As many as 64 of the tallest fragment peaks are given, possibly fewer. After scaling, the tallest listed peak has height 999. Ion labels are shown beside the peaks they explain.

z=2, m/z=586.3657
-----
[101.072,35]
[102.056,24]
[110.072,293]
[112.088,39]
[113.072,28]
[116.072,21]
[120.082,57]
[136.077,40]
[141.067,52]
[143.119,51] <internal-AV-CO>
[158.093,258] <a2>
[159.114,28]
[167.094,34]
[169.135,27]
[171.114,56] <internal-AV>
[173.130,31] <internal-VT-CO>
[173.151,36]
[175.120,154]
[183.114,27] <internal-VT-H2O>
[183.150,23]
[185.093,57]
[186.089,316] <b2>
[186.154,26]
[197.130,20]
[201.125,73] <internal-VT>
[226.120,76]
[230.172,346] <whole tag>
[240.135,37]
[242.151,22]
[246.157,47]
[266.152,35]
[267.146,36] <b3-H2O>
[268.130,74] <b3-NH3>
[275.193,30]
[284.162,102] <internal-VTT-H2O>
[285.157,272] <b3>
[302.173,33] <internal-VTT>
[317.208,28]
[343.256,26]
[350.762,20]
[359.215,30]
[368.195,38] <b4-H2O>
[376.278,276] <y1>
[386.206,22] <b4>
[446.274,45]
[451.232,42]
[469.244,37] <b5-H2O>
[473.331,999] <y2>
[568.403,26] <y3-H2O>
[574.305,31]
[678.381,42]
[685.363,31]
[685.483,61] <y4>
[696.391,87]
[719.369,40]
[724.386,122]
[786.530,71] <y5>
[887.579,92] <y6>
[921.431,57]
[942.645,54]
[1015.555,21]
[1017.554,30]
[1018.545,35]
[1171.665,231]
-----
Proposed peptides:
1) NAVTTVLPK(tmt) (99%)
Modified residues: a TMT 6/10/11-plex tag on K9
Molecular formula: C50[13C]4H95N12[15N]O15
Monoisotopic mass: 1170.7175 Da
Mass error: -0.6 ppm
Backbone bonds with an ion: 6 of 8
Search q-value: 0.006
Organism: Cupriavidus necator

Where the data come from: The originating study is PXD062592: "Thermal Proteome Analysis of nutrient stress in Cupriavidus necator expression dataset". Taxonomy: Cupriavidus necator H16. Conditions of this sample: strain: H16; material: cells. Enzyme: trypsin. MS/MS acquired on Q Exactive. The software merged each recognised isotope cluster into one peak at charge 1.